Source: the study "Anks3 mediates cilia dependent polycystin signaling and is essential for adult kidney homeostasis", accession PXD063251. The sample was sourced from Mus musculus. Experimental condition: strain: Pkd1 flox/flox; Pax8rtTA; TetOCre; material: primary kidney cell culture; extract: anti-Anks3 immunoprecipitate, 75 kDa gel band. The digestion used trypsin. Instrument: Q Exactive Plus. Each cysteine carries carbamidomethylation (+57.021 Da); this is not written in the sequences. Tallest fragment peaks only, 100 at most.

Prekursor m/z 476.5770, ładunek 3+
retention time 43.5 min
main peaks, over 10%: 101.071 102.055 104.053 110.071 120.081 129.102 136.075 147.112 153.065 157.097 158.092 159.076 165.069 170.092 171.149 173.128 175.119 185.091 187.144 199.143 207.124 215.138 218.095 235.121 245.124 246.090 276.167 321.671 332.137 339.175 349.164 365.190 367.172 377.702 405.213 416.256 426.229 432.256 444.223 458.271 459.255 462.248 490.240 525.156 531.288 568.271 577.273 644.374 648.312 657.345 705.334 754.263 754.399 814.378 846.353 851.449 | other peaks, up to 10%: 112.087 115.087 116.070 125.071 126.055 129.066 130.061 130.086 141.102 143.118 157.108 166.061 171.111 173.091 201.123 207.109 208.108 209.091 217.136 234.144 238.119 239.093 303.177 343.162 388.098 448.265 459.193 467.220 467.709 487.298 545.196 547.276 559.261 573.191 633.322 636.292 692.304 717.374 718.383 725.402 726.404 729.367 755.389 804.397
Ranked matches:
1. SPASPHPPPFTHR (99%)
Modifications: none | Formula: C65H94N20O17 | Matched intensity: 27% | Cleavages seen: 6 of 12 | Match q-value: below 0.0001 | Source protein: Cytoplasmic polyadenylation element-binding protein 4 (Cpeb4, Q7TN98) | Residues the ladder does not order: S1-P2, A3-S4, P5-H6, P9-H12
Peak assignments: 175.119 is y1, 851.449 is y7, 110.071 is imm(H), 120.081 is imm(F), 377.702 is y6^2+, 426.229 is y7^2+, 157.097 is a2, 577.273 is b6, 754.399 is y6, 657.345 is y5, 158.092 is y1-NH3, 185.091 is b2, 490.240 is int(PASPH), 112.087 is imm(R-NH3), 559.261 is b6-H2O, 238.119 is b3-H2O, 343.162 is b4, 157.108 is y1-H2O